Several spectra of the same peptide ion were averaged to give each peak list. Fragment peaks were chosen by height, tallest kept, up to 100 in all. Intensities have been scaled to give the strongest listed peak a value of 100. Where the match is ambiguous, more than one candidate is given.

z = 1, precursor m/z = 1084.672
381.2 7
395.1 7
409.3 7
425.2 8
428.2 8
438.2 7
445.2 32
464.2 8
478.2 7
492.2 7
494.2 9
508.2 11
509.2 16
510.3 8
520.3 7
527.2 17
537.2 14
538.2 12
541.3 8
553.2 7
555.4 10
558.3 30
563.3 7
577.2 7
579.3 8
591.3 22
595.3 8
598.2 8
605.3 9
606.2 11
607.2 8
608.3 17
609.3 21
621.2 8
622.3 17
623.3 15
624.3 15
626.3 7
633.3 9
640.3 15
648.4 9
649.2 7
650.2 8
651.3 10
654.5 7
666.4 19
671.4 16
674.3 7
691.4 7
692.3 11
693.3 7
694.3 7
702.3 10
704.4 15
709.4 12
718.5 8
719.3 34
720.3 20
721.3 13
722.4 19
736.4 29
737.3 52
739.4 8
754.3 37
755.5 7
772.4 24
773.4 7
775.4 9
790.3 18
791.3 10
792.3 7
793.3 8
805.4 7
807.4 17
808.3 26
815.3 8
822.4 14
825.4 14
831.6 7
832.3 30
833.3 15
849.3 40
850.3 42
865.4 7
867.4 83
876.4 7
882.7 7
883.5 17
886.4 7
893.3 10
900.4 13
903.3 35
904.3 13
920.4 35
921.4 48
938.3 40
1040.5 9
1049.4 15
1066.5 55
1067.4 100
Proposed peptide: IAQTLLNLAK [99%]
Source protein: DNA-binding transcriptional dual regulator CRP (crp, P0ACJ8)
Protein's organism: Escherichia coli
Stretches of unproven order: I1-A2, A9-K10
Marked peaks: b8 867.4, precursor-H2O 1066.5, b7-NH3 737.3, b9-NH3 921.4, b8-H2O 849.3, b7 754.3, b9-H2O 920.4, y4 445.2, y5 558.3, b7-H2O 736.4, y7 772.4, b6-H2O 622.3, b5 527.2, b5-H2O 509.2, y6 671.4, b6 640.3, y8 900.4, y4-NH3 428.2, y7 iso1 773.4

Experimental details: Sample species: Escherichia coli. Frag. method: CID. Fragment m/z values are accurate only to about 0.5.